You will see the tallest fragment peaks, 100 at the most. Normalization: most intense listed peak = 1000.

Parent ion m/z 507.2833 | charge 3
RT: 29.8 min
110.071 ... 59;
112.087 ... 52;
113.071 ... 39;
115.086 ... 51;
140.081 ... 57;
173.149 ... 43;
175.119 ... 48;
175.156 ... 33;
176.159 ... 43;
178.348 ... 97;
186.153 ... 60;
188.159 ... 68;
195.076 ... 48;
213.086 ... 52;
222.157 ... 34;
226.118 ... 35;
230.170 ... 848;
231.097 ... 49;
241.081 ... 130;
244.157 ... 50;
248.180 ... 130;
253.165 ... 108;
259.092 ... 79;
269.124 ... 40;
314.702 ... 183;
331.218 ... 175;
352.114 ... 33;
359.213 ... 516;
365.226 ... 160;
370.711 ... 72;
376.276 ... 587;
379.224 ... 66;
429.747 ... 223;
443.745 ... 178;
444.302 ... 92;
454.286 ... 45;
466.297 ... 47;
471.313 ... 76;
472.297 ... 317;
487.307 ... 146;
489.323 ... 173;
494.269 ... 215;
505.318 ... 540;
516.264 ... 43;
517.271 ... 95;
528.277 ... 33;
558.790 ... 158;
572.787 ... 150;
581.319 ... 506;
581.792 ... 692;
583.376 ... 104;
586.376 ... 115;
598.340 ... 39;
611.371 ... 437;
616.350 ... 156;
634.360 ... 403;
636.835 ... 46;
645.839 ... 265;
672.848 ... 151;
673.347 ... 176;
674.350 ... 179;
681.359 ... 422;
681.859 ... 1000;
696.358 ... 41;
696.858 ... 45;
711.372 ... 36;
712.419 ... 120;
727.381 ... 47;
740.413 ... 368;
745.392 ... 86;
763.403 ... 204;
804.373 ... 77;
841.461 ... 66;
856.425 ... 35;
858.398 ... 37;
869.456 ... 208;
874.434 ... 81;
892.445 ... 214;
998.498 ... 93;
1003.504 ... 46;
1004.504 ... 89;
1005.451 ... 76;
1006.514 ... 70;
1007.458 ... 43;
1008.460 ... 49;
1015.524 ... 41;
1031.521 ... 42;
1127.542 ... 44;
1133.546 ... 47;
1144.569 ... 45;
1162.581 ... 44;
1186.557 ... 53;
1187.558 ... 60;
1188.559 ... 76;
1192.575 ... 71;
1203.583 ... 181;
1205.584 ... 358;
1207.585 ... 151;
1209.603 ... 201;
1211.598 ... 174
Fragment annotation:
- 376.28: y1 +K(+229.16)
- 505.32: y2 +E
- 253.17: y2++
- 634.36: y3 +E
- 763.40: y4 +E
- 892.45: y5 +E
- 581.32: y7++ +LR
- 359.21: b1 +(+229.16)-E
- 472.30: b2 +L
- 314.70: b3++ +R
- 379.22: b4++ +E
- 443.75: b5++ +E
- 1015.52: b6 +E
- 1144.57: b7 +E
- 572.79: b7++
- 487.31: y2-H2O
- 244.16: y2-H2O++
- 616.35: y3-H2O
- 745.39: y4-H2O
- 874.43: y5-H2O
- 1031.52: y6-NH3
- 516.26: y6-NH3++
- 454.29: b2-H2O
- 611.37: b3-NH3
- 740.41: b4-NH3
- 370.71: b4-NH3++
- 869.46: b5-NH3
- 998.50: b6-NH3
- 1127.54: b7-NH3
- 331.22: a1
- 444.30: a2
- 231.10: internal EE-CO
- 241.08: internal EE-H2O
- 259.09: internal EE
- 528.28: internal LREE
- 112.09: R-NH3 immonium
- 230.17: tag ion
Possible identities:
- (+229.16)-ELREEEEK(+229.16) - 99%
Chemical formula: C59[13C]8H112N14[15N]2O23
From protein: Zinc finger matrin-type protein 2 (ZMAT2, Q96NC0)
Position in protein: 148-155

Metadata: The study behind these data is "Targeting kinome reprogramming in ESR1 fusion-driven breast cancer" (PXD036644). Organisms in this study: Homo sapiens and Mus musculus. Sample conditions: material: patient-derived xenograft tumor; clinical group: ER-positive breast cancer; fraction: 05. Protease: trypsin. The mass spectrometer used was LTQ Orbitrap, with HCD as the fragmentation method.